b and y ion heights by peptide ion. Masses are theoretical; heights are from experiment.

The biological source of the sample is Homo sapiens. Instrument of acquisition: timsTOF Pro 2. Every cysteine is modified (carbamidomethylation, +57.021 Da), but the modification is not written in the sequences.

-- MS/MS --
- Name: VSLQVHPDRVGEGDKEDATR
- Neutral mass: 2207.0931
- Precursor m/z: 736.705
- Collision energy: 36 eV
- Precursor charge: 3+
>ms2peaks
(1011.504 100) y18^2+
(891.417 96) y8
(841.398 72) y15^2+
(666.829 49) y12^2+
(719.368 39) y6
(772.869 39) y14^2+
(664.378 31) b6
(428.250 29) b4
(527.319 29) b5
(347.204 28) y3
(300.192 24) b3
(591.273 17) y5
(890.932 17) y16^2+
(954.962 17) y17^2+
(462.231 10) y4
(876.457 9) b8
(1020.459 9) y9

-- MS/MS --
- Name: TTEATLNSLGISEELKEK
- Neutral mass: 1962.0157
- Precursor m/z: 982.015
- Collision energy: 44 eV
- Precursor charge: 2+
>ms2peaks
(1032.557 100) y9
(1459.800 91) y13
(646.377 84) y5
(862.452 78) y7
(975.536 69) y8
(404.250 62) y3
(818.389 62) b8
(1145.641 53) y10
(1446.696 49) b14
(517.334 18) y4
(1346.716 18) y12

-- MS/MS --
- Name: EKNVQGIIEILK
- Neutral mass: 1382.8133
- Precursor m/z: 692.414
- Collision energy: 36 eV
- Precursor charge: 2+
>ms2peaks
(656.336 100) b6
(502.324 78) y4
(913.572 62) y8
(1011.547 50) b9
(471.256 47) b4
(785.513 44) y7
(769.420 41) b7
(1124.631 38) b10
(728.492 30) y6
(882.504 28) b8
(1012.640 28) y9
(372.188 25) b3
(373.281 22) y3
(615.408 11) y5
(599.315 10) b5
(1126.683 10) y10

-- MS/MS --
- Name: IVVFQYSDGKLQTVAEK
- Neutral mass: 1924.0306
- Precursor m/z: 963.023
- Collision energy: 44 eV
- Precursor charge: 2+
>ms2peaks
(347.193 100) y3
(1250.678 73) b11
(1175.627 72) y11
(1613.817 68) y14
(312.228 67) b3
(587.355 65) b5
(973.568 63) y9
(446.261 56) y4
(1466.749 53) y13
(1088.595 38) y10
(1137.594 37) b10
(1338.690 18) y12
(459.297 17) b4
(547.309 17) y5
(1378.737 14) b12
(1578.853 14) b14
(675.367 13) y6

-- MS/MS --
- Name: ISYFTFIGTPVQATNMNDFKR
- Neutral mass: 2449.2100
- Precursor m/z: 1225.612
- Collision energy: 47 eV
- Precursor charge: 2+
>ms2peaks
(450.282 100) y3
(1030.524 80) b9
(1578.769 54) y14
(1226.646 46) b11
(1096.520 15) y9
(1323.647 15) y11

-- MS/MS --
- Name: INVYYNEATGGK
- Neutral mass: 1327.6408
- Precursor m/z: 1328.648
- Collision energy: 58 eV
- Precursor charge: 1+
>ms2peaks
(261.156 100) y3
(1215.564 97) y11
(839.389 86) y8
(1101.521 83) y10
(562.283 63) y6
(362.203 56) y4
(1182.543 49) b11
(228.134 44) b2
(1068.500 41) b9
(767.372 39) b6
(433.241 37) y5
(676.326 37) y7
(327.203 19) b3
(490.266 17) b4
(1002.453 17) y9

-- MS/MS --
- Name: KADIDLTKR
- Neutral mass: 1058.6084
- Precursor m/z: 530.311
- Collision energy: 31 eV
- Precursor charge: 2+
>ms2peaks
(517.346 100) y4
(860.484 80) y7
(931.521 72) y8
(632.373 70) y5
(745.457 48) y6
(315.166 24) b3
(404.262 15) y3
(428.250 9) b4
(656.361 6) b6
(885.504 5) b8
(543.277 4) b5
(303.214 3) y2
(757.409 2) b7

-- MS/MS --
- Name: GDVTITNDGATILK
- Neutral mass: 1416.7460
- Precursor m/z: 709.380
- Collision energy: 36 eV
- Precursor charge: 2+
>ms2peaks
(1146.636 100) y11
(717.414 65) y7
(602.387 63) y6
(373.172 61) b4
(932.505 61) y9
(545.366 59) y5
(831.457 56) y8
(1045.589 50) y10
(272.124 33) b3
(260.197 31) y2
(1245.705 31) y12
(587.304 21) b6
(486.256 18) b5
(474.329 9) y4

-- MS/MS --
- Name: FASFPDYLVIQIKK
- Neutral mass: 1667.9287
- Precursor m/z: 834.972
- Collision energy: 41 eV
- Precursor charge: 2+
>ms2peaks
(1216.730 100) y10
(306.145 64) b3
(516.350 59) y4
(629.434 57) y5
(728.503 43) y6
(453.213 39) b4
(941.440 36) b8
(388.292 35) y3
(219.113 33) b2
(1004.650 25) y8
(1363.798 19) y11
(1450.830 19) y12
(1119.677 18) y9
(550.266 17) b5
(828.356 16) b7
(665.293 8) b6
(841.587 8) y7

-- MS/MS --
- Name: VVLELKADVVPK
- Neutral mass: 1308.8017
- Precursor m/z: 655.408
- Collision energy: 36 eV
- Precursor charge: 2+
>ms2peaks
(441.271 100) b4
(244.166 86) y2
(682.450 84) b6
(442.302 70) y4
(628.366 70) y6
(869.545 59) y8
(557.329 58) y5
(967.582 49) b9
(1111.672 47) y10
(312.228 44) b3
(1066.651 38) b10
(753.487 33) b7
(756.461 32) y7
(554.355 29) b5
(998.588 18) y9
(868.514 15) b8

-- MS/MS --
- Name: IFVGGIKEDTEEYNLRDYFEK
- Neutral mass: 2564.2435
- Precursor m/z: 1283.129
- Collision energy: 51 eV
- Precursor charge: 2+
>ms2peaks
(959.520 100) b9
(701.314 96) y5
(1247.605 78) y9
(360.228 74) b3
(1481.716 22) b13

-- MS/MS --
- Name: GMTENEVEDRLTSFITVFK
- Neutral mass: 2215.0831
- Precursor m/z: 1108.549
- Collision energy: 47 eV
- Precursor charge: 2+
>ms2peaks
(607.381 100) y5
(1554.853 97) y13
(761.313 77) b7
(841.482 77) y7
(393.250 74) y3
(494.297 60) y4
(294.181 37) y2
(890.356 37) b8